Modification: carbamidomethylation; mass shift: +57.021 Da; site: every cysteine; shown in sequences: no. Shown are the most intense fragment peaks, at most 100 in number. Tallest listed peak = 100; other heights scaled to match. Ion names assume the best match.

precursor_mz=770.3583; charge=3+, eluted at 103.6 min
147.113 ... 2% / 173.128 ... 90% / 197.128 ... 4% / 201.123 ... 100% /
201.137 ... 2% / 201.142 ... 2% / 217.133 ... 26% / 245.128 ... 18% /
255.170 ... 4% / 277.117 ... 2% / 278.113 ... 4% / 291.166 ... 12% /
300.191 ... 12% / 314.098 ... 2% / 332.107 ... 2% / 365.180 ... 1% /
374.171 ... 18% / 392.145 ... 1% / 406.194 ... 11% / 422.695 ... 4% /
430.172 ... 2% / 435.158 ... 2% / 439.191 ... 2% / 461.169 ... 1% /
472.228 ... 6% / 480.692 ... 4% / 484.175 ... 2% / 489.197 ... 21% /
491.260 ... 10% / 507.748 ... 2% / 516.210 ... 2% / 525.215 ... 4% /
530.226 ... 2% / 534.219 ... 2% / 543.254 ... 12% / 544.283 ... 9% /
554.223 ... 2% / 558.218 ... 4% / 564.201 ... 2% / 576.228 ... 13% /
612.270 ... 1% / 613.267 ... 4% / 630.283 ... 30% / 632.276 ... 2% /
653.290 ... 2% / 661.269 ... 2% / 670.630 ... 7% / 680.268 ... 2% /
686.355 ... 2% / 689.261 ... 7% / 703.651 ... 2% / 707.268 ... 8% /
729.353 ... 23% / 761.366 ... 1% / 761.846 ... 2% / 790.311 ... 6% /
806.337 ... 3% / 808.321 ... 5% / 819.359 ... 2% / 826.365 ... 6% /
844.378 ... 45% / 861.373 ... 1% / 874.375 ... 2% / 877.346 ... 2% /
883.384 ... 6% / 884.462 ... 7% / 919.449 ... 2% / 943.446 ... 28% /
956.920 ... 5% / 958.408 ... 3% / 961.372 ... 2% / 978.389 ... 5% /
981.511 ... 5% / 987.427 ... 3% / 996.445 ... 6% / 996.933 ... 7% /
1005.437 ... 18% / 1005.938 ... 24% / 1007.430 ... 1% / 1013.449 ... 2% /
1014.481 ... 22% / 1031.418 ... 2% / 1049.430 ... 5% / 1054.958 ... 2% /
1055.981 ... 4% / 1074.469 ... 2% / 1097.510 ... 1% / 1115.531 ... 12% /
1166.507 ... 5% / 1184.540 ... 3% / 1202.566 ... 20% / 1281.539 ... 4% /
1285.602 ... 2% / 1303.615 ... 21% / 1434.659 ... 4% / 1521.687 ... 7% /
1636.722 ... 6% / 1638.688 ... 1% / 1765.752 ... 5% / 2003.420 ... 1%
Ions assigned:
b2: 201.123
a2: 173.128
y8: 844.378
y6: 630.283
y9: 943.446
internal PF-28: 217.133
y19(2+) iso1: 1005.938
y7: 729.353
y10: 1014.481
y13: 1303.615
internal PFED: 489.197
y12: 1202.566
internal PFE: 374.171
internal PF: 245.128
y19(2+): 1005.437
internal PFEDS: 576.228
b3: 300.191
y11: 1115.531
y5: 543.254
y3: 291.166
y4: 406.194
internal PFEDSM: 707.268
y15: 1521.687
y19(3+): 670.630
y19-17(2+): 996.933
y16: 1636.722
y8-18: 826.365
y19-18(2+): 996.445
y17(2+): 883.384
y9(2+): 472.228
y17: 1765.752
y18(2+): 956.920
y14: 1434.659
y8(2+): 422.695
internal VP: 197.128
y6-17: 613.267
y12-18: 1184.540
y1: 147.113
internal DSMT: 435.158
y17-18(2+): 874.375
internal EDS-18: 314.098
y13-18: 1285.602
internal EDS: 332.107
internal DVSH: 439.191
internal FE: 277.117
y10(2+): 507.748
y20(3+): 703.651
y11-18: 1097.510
y6-18: 612.270
y7(2+): 365.180
internal FED: 392.145
Possible peptides:
#1 TVVPFEDSMTSTAVDVSHDGSK 0.99
Modifications: none | Elemental formula: C97H153N25O38S | Calculated mass: 2308.0529 Da | Error: +0.1 ppm | Matched intensity: 82% | Protein: Dipeptidyl anminopeptidase (Bd2519, Q6MK90) | Order not fixed by the main ion series: T1-V2, G20-S21

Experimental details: Sample details: organism: Bdellovibrio bacteriovorus; material: cells; extract: whole cell extract; method: Q Exactive, HCD, 120 min gradient. Peptides were produced with trypsin as the protease. Fragmentation was done with HCD.